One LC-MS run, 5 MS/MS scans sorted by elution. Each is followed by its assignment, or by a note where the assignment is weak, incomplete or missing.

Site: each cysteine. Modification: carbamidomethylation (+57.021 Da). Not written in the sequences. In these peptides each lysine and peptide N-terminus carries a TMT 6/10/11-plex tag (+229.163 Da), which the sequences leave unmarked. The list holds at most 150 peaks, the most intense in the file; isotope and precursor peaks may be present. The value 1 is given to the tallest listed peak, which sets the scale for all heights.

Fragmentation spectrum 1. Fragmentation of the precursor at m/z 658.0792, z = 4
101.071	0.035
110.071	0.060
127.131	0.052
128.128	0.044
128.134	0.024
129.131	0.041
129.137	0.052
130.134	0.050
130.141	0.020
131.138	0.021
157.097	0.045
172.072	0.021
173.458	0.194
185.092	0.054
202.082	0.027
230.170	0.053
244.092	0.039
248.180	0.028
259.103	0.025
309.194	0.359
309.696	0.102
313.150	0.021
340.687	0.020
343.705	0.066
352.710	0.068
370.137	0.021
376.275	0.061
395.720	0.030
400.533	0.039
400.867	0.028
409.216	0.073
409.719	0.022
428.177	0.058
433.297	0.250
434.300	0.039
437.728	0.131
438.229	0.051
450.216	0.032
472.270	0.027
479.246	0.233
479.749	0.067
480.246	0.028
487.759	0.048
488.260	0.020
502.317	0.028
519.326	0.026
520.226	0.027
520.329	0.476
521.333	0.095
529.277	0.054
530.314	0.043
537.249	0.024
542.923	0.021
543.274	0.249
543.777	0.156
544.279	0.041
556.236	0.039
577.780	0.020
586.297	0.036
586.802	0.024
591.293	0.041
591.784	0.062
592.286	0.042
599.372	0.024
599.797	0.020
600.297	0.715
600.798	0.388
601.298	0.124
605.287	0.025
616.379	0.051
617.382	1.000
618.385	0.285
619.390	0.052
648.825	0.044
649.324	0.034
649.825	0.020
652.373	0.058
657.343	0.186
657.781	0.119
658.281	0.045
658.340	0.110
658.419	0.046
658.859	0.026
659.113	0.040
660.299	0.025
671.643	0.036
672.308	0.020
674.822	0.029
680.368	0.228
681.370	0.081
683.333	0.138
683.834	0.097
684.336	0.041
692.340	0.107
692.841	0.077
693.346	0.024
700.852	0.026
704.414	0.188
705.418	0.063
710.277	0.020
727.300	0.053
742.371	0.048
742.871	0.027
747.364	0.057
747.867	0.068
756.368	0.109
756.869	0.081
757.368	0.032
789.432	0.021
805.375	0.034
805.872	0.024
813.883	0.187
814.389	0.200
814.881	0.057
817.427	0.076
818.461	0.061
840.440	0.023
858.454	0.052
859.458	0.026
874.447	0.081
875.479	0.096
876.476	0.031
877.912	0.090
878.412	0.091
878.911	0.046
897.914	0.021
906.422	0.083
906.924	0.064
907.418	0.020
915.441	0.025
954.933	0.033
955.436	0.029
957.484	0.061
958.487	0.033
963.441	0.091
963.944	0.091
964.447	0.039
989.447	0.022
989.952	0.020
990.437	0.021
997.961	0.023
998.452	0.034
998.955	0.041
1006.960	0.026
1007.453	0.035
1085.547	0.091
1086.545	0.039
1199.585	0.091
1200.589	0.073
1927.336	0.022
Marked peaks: 101.07 -> Q immonium | 110.07 -> H immonium | 127.13 -> tag reporter | 128.13 -> tag reporter | 128.13 -> tag reporter | 129.13 -> tag reporter | 129.14 -> tag reporter | 130.13 -> tag reporter | 130.14 -> tag reporter | 131.14 -> tag reporter | 157.10 -> int(PS-28) | 172.07 -> int(GN) | 185.09 -> int(PS) | 202.08 -> int(NS) | 230.17 -> tag ion | 244.09 -> int(QD) | 259.10 -> int(GNS) | 309.19 -> y4^2 | 309.70 -> y4^2 isotope | 313.15 -> int(PSQ) | 340.69 -> b5^2 | 343.71 -> y5-18^2 | 352.71 -> y5^2 | 376.28 -> y1 | 400.53 -> b10^3 | 400.87 -> b10^3 isotope | 409.22 -> b6^2 | 409.72 -> b6^2 isotope | 428.18 -> int(PSQD) | 433.30 -> y2 | 434.30 -> y2 isotope | 437.73 -> b7^2 | 438.23 -> b7^2 isotope | 472.27 -> b3 | 479.25 -> b8^2 | 479.75 -> b8^2 isotope | 480.25 -> b8^2 2nd isotope | 502.32 -> y3-18 | 520.33 -> y3 | 521.33 -> y3 isotope | 542.92 -> b14^3 | 543.27 -> b9^2 | 543.78 -> b9^2 isotope | 544.28 -> b9^2 2nd isotope | 556.24 -> int(PSQDQ) | 591.29 -> b10-18^2 | 591.78 -> b10-17^2 | 592.29 -> b10-17^2 isotope | 599.37 -> y4-18 | 600.30 -> b10^2 | 600.80 -> b10^2 isotope | 601.30 -> b10^2 2nd isotope | 617.38 -> y4 | 618.39 -> y4 isotope | 619.39 -> y4 2nd isotope | 648.83 -> b11^2 | 649.32 -> b11^2 isotope | 649.83 -> b11^2 2nd isotope | 652.37 -> a5 | 671.64 -> b18^3 | 680.37 -> b5 | 681.37 -> b5 isotope | 683.33 -> b12-18^2 | 683.83 -> b12-18^2 isotope | 684.34 -> b12-18^2 2nd isotope | 692.34 -> b12^2 | 692.84 -> b12^2 isotope | 693.35 -> b12^2 2nd isotope | 704.41 -> y5 | 705.42 -> y5 isotope | 747.36 -> b13-18^2 | 747.87 -> b13-18^2 isotope | 756.37 -> b13^2 | 756.87 -> b13^2 isotope | 757.37 -> b13^2 2nd isotope | 789.43 -> a6 | 805.38 -> b14-17^2 | 805.87 -> b14-17^2 isotope | 813.88 -> b14^2 | 814.39 -> b14^2 isotope | 817.43 -> b6 | 818.46 -> y6 | 858.45 -> y7-17 | 859.46 -> y7-17 isotope | 874.45 -> b7 | 875.48 -> y7 | 876.48 -> y7 isotope | 877.91 -> b15^2 | 878.41 -> b15^2 isotope | 878.91 -> b15^2 2nd isotope | 897.91 -> b16-17^2 | 906.42 -> b16^2 | 906.92 -> b16^2 isotope | 954.93 -> b17-17^2 | 955.44 -> b17-17^2 isotope | 957.48 -> b8 | 958.49 -> b8 isotope | 963.44 -> b17^2 | 963.94 -> b17^2 isotope | 964.45 -> b17^2 2nd isotope | 997.96 -> b18-18^2 | 998.45 -> b18-17^2 | 998.96 -> b18-17^2 isotope | 1006.96 -> b18^2 | 1007.45 -> b18^2 isotope | 1085.55 -> b9 | 1086.55 -> b9 isotope | 1199.59 -> b10 | 1200.59 -> b10 isotope
Plausible peptides:
1. GGQAHHGT[Dehydrated]QNPSQDQGNSPSGK - 90%

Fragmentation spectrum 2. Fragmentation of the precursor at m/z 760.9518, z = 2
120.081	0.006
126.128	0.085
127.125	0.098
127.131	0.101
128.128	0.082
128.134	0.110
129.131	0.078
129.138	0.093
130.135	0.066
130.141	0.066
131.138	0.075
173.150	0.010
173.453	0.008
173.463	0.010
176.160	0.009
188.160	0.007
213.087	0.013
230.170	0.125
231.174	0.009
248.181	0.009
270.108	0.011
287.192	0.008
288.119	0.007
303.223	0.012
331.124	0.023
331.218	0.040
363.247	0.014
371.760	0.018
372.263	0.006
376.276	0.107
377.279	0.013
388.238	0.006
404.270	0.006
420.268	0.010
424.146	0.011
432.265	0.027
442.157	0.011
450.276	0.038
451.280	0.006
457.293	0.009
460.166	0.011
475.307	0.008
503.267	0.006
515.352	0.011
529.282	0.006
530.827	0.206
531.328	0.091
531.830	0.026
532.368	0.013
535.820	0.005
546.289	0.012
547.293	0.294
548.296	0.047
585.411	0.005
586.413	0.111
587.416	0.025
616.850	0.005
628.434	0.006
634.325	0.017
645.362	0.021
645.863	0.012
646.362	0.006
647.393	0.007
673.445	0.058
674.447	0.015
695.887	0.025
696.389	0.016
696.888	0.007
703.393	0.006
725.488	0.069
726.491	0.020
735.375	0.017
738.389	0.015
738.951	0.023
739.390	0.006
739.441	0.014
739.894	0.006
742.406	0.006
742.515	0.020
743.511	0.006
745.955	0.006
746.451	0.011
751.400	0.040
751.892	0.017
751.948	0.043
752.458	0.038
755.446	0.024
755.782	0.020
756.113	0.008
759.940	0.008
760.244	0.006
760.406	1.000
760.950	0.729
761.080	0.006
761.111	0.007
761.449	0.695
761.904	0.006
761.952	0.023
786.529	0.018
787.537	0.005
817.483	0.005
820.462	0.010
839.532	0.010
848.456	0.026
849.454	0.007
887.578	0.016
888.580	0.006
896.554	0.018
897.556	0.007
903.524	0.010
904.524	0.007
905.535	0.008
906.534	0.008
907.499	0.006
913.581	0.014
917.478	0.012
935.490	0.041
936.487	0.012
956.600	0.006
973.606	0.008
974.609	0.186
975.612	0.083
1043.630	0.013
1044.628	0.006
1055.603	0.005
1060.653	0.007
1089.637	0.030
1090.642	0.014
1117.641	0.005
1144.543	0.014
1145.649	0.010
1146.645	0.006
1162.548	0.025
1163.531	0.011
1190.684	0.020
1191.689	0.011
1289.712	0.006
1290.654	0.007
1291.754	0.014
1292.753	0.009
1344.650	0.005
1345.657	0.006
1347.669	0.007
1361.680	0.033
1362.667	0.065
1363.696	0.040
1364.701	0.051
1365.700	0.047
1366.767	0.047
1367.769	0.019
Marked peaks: 126.13 -> tag reporter | 127.13 -> tag reporter | 127.13 -> tag reporter | 128.13 -> tag reporter | 128.13 -> tag reporter | 129.13 -> tag reporter | 129.14 -> tag reporter | 130.14 -> tag reporter | 130.14 -> tag reporter | 131.14 -> tag reporter | 230.17 -> tag ion | 231.17 -> tag ion isotope | 303.22 -> a1 | 331.22 -> b1 | 376.28 -> y1 | 377.28 -> y1 isotope | 404.27 -> a2 | 432.27 -> b2 | 529.28 -> b3-18 | 547.29 -> b3 | 548.30 -> b3 isotope | 586.41 -> y3 | 587.42 -> y3 isotope | 634.33 -> b4 | 673.45 -> y4 | 674.45 -> y4 isotope | 735.38 -> b5 | 751.95 -> precursor-18^2 | 760.95 -> precursor^2 | 761.45 -> precursor^2 isotope | 761.95 -> precursor^2 2nd isotope | 786.53 -> y5 | 787.54 -> y5 isotope | 820.46 -> a6 | 848.46 -> b6 | 849.45 -> b6 isotope | 887.58 -> y6 | 888.58 -> y6 isotope | 907.50 -> a7 | 917.48 -> b7-18 | 935.49 -> b7 | 936.49 -> b7 isotope | 956.60 -> y7-18 | 974.61 -> y7 | 975.61 -> y7 isotope | 1089.64 -> y8 | 1090.64 -> y8 isotope | 1190.68 -> y9 | 1191.69 -> y9 isotope
Plausible peptides:
1. TTN[Deamidated]STLSPLK - 99%

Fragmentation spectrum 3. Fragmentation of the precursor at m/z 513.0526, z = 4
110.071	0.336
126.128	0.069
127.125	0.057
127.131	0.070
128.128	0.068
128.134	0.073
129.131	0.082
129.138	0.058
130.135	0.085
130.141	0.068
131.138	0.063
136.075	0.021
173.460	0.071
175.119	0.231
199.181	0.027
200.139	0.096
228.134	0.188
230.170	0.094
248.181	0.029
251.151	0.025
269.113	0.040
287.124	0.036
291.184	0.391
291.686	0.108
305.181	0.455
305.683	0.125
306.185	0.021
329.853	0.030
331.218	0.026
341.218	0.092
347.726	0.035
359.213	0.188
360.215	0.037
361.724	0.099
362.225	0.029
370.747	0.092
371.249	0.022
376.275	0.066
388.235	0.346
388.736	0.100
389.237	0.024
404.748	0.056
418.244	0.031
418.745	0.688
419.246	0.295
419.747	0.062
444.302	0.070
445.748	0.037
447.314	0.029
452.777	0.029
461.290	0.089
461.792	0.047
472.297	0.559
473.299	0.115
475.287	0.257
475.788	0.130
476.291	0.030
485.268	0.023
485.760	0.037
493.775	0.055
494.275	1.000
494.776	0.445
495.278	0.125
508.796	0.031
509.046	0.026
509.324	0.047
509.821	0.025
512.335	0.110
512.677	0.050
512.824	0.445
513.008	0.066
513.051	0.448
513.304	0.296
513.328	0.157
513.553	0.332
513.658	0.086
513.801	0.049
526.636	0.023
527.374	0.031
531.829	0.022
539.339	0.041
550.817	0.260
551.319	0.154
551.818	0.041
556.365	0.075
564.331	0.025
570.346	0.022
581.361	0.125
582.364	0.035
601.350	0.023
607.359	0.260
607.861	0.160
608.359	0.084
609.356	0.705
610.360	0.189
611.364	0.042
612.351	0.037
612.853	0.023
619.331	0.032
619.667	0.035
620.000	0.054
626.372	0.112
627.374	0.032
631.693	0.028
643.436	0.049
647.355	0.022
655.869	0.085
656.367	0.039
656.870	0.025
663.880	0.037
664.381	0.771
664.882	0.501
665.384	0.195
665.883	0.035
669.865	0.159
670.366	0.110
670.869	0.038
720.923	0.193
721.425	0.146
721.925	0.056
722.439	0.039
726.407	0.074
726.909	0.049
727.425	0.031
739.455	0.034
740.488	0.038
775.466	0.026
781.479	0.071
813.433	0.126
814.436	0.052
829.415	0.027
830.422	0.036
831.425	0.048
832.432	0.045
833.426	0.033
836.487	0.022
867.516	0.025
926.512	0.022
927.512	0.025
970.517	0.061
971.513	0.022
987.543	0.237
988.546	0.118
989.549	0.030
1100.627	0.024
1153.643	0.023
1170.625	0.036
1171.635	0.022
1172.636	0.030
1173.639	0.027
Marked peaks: 110.07 -> H immonium | 126.13 -> tag reporter | 127.13 -> tag reporter | 127.13 -> tag reporter | 128.13 -> tag reporter | 128.13 -> tag reporter | 129.13 -> tag reporter | 129.14 -> tag reporter | 130.14 -> tag reporter | 130.14 -> tag reporter | 131.14 -> tag reporter | 175.12 -> y1 | 200.14 -> int(IN-28) | 228.13 -> int(IN) | 230.17 -> tag ion | 251.15 -> int(LH) | 305.18 -> b3^2 | 305.68 -> b3^2 isotope | 306.19 -> b3^2 2nd isotope | 329.85 -> y6^3 | 331.22 -> a1 | 341.22 -> int(INL) | 359.21 -> b1 | 360.22 -> b1 isotope | 361.72 -> b4^2 | 362.23 -> b4^2 isotope | 388.24 -> y4^2 | 388.74 -> y4^2 isotope | 389.24 -> y4^2 2nd isotope | 418.75 -> b5^2 | 419.25 -> b5^2 isotope | 419.75 -> b5^2 2nd isotope | 444.30 -> a2 | 445.75 -> y5^2 | 472.30 -> b2 | 473.30 -> b2 isotope | 475.29 -> b6^2 | 475.79 -> b6^2 isotope | 476.29 -> b6^2 2nd isotope | 485.27 -> y6-18^2 | 485.76 -> y6-17^2 | 494.28 -> y6^2 | 494.78 -> y6^2 isotope | 495.28 -> y6^2 2nd isotope | 508.80 -> precursor-17^4 | 509.05 -> precursor-17^4 isotope | 513.05 -> precursor^4 | 513.30 -> precursor^4 isotope | 513.55 -> precursor^4 2nd isotope | 513.80 -> precursor^4 3rd isotope | 526.64 -> y11^3 | 531.83 -> b7^2 | 550.82 -> y7^2 | 551.32 -> y7^2 isotope | 551.82 -> y7^2 2nd isotope | 564.33 -> y12^3 | 570.35 -> int(PN[Deamidated]K) | 581.36 -> a3 | 582.36 -> a3 isotope | 601.35 -> int(N[Deamidated]KQ) | 607.36 -> y8^2 | 607.86 -> y8^2 isotope | 608.36 -> y8^2 2nd isotope | 609.36 -> b3 | 610.36 -> b3 isotope | 611.36 -> b3 2nd isotope | 655.87 -> y9-17^2 | 656.37 -> y9-17^2 isotope | 656.87 -> y9-17^2 2nd isotope | 664.38 -> y9^2 | 664.88 -> y9^2 isotope | 665.38 -> y9^2 2nd isotope | 665.88 -> y9^2 3rd isotope | 720.92 -> y10^2 | 721.43 -> y10^2 isotope | 721.93 -> y10^2 2nd isotope | 722.44 -> b4 | 775.47 -> y4 | 813.43 -> int(PN[Deamidated]KQD) | 814.44 -> int(PN[Deamidated]KQD) isotope | 836.49 -> b5 | 970.52 -> y6-17 | 971.51 -> y6-17 isotope | 987.54 -> y6 | 988.55 -> y6 isotope | 989.55 -> y6 2nd isotope | 1100.63 -> y7
Plausible peptides:
1. ELHINLIPN[Deamidated]KQDR - 99%

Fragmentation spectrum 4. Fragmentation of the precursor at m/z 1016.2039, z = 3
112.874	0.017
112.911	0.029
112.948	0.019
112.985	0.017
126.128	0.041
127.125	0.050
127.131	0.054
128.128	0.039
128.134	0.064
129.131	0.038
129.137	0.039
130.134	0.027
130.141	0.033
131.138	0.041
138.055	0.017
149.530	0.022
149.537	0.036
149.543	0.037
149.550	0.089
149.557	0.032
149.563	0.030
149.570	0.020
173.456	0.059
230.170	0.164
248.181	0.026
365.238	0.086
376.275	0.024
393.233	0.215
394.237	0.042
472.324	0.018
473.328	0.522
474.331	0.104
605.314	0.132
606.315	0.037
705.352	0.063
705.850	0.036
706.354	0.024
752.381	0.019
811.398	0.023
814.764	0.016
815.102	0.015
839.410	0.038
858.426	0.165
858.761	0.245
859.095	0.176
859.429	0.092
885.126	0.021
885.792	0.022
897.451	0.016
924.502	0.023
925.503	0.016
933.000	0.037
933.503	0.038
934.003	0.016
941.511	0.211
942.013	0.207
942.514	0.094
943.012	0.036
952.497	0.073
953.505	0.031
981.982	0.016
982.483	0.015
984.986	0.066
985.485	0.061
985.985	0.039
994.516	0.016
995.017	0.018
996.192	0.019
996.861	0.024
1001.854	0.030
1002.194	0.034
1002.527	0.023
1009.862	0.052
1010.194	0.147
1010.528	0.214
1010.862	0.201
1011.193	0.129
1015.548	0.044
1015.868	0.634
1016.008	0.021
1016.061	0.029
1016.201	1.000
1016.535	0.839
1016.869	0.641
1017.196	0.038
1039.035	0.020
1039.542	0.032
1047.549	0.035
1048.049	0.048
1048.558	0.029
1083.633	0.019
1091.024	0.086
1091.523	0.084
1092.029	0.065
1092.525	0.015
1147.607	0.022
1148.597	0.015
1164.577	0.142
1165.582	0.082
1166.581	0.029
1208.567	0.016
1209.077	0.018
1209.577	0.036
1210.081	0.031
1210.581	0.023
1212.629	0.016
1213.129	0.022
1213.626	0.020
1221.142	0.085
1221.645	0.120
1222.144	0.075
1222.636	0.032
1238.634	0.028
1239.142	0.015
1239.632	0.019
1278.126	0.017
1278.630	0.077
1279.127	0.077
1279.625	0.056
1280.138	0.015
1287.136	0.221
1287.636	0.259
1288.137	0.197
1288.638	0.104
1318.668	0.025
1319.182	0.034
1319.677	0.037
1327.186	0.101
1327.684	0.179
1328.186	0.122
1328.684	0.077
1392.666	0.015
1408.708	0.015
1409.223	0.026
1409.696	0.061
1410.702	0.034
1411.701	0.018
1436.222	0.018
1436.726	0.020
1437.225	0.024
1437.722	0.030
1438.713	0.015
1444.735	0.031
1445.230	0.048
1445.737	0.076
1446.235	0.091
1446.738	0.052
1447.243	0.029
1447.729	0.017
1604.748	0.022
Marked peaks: 126.13 -> tag reporter | 127.13 -> tag reporter | 127.13 -> tag reporter | 128.13 -> tag reporter | 128.13 -> tag reporter | 129.13 -> tag reporter | 129.14 -> tag reporter | 130.13 -> tag reporter | 130.14 -> tag reporter | 131.14 -> tag reporter | 230.17 -> tag ion | 365.24 -> a1 | 376.28 -> y1 | 393.23 -> b1 | 394.24 -> b1 isotope | 473.33 -> y2 | 474.33 -> y2 isotope | 605.31 -> b3 | 606.32 -> b3 isotope | 752.38 -> b4 | 839.41 -> b5 | 885.13 -> y22^3 | 924.50 -> a6 | 925.50 -> a6 isotope | 933.00 -> y15-17^2 | 933.50 -> y15-17^2 isotope | 934.00 -> y15-17^2 2nd isotope | 941.51 -> y15^2 | 942.01 -> y15^2 isotope | 942.51 -> y15^2 2nd isotope | 943.01 -> y15^2 3rd isotope | 952.50 -> b6 | 953.51 -> b6 isotope | 981.98 -> b16^2 | 982.48 -> b16^2 isotope | 1009.86 -> precursor-18^3 | 1010.19 -> precursor-17^3 | 1010.53 -> precursor-17^3 isotope | 1010.86 -> precursor-17^3 2nd isotope | 1011.19 -> precursor-17^3 3rd isotope | 1015.87 -> precursor^3 | 1016.20 -> precursor^3 isotope | 1016.54 -> precursor^3 2nd isotope | 1016.87 -> precursor^3 3rd isotope | 1039.04 -> y17-17^2 | 1039.54 -> y17-17^2 isotope | 1047.55 -> y17^2 | 1048.05 -> y17^2 isotope | 1048.56 -> y17^2 2nd isotope | 1083.63 -> y7 | 1147.61 -> y19^2 | 1164.58 -> b8 | 1165.58 -> b8 isotope | 1166.58 -> b8 2nd isotope | 1212.63 -> y20-17^2 | 1213.13 -> y20-17^2 isotope | 1213.63 -> y20-17^2 2nd isotope | 1221.14 -> y20^2 | 1221.65 -> y20^2 isotope | 1222.14 -> y20^2 2nd isotope | 1222.64 -> y20^2 3rd isotope | 1278.13 -> b21-18^2 | 1278.63 -> b21-17^2 | 1279.13 -> b21-17^2 isotope | 1279.63 -> b21-17^2 2nd isotope | 1287.14 -> b21^2 | 1287.64 -> b21^2 isotope | 1288.14 -> b21^2 2nd isotope | 1288.64 -> b21^2 3rd isotope | 1318.67 -> y22-17^2 | 1327.19 -> y22^2 | 1327.68 -> y22^2 isotope | 1328.19 -> y22^2 2nd isotope | 1328.68 -> y22^2 3rd isotope
Plausible peptides:
1. YPDFSIPDGSCPALGRPLREDPK isolated at M+1 - 99%

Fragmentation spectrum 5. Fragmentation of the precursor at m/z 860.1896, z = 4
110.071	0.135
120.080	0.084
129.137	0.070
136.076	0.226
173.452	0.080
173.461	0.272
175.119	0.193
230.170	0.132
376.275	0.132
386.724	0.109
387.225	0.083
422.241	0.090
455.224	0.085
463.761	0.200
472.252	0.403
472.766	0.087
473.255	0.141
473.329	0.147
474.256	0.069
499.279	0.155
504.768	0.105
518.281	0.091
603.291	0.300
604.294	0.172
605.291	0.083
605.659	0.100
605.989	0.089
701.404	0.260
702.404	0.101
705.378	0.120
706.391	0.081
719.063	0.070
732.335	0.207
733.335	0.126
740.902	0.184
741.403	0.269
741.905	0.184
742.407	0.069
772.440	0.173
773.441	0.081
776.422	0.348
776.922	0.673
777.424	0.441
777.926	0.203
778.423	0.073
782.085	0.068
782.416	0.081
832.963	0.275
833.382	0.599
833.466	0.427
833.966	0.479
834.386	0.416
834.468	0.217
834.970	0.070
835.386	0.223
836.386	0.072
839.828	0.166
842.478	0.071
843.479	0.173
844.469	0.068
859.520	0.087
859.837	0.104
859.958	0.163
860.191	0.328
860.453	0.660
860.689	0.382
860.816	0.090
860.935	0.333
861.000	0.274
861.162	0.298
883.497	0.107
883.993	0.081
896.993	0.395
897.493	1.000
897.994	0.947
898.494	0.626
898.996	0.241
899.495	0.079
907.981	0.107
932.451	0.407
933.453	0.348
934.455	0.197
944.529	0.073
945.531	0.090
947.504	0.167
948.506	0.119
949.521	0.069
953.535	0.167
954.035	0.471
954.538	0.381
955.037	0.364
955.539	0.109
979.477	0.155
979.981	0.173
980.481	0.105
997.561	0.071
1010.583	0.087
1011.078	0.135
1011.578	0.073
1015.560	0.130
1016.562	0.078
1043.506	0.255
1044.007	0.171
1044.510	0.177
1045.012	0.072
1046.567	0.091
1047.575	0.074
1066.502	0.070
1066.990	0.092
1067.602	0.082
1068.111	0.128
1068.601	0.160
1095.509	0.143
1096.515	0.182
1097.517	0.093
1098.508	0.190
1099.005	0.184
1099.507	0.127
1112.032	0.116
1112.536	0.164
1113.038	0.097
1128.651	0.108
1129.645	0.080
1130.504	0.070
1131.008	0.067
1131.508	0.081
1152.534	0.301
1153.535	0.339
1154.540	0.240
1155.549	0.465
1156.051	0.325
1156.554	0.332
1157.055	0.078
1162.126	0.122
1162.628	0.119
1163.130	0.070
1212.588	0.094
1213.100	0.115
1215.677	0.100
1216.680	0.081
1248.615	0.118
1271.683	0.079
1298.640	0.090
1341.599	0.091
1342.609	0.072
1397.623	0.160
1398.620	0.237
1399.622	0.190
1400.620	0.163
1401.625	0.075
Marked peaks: -
Plausible peptides: no peptide assigned

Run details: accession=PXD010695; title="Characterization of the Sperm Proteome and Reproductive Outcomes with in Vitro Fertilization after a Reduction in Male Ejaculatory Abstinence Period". Species: Homo sapiens. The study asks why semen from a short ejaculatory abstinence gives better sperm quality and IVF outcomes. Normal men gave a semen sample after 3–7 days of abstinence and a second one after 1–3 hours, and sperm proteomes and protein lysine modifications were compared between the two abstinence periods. Recorded for this sample: material: sperm from semen; clinical group: normal. Protease: trypsin. Which instrument and fragmentation? Orbitrap Fusion and HCD.